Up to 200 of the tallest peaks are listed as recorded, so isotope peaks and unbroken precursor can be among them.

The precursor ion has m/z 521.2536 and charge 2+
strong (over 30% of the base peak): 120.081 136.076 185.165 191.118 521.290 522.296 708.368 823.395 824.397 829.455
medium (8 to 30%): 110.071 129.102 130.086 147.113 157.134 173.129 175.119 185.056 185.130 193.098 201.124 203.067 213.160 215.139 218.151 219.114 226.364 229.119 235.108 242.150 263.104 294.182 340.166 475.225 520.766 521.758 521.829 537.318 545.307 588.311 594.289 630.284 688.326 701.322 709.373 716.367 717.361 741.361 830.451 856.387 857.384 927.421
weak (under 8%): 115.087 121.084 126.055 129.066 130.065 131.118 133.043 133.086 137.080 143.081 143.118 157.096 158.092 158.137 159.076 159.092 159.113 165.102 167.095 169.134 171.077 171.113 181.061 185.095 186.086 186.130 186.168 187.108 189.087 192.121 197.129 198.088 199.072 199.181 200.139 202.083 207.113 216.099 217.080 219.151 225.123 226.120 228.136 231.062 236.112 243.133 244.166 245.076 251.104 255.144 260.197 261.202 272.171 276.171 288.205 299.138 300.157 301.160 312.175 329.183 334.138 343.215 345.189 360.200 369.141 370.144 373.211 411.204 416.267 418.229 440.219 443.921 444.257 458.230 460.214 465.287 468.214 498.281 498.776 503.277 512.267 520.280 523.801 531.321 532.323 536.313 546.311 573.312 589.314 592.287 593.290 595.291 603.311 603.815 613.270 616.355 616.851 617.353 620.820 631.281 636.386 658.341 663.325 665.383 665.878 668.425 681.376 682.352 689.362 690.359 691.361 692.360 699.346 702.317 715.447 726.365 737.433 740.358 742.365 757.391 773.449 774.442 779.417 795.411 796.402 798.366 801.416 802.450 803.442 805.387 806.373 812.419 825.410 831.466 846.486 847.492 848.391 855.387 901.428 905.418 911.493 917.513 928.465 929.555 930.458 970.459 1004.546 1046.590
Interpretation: AFDYEQLR (high, 99%)
Chemical formula: C47H68N12O15
Monoisotopic mass: 1040.4927 Da
Mass error: -0.1 ppm
Bonds covered: 7 of 7
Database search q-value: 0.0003
Protein match: Protocadherin gamma-B5 (PCDHGB5, Q9Y5G0)
Location: 515-522
Species: Homo sapiens
Observed mass: 1040.493 Da
Stretches of unproven order: none
Assigned peaks:
m/z 120.081: imm F
m/z 121.084: imm F isotope
m/z 136.076: imm Y
m/z 137.080: imm Y isotope
m/z 158.092: y1-NH3
m/z 175.119: y1
m/z 191.118: a2
m/z 192.121: a2 isotope
m/z 219.114: b2
m/z 288.205: y2
m/z 334.138: b3
m/z 416.267: y3
m/z 545.307: y4
m/z 546.311: y4 isotope
m/z 690.359: y5-H2O
m/z 691.361: y5-H2O isotope
m/z 708.368: y5
m/z 709.373: y5 isotope
m/z 805.387: y6-H2O
m/z 806.373: y6-NH3
m/z 823.395: y6
m/z 824.397: y6 isotope
m/z 970.459: y7

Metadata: In terms of species, the sample is from Homo sapiens. Recorded for this sample: strain: MCF7; material: cells; extract: pan-14-3-3 immunoprecipitation. Protease: trypsin. Instrument: Orbitrap Exploris 480, HCD.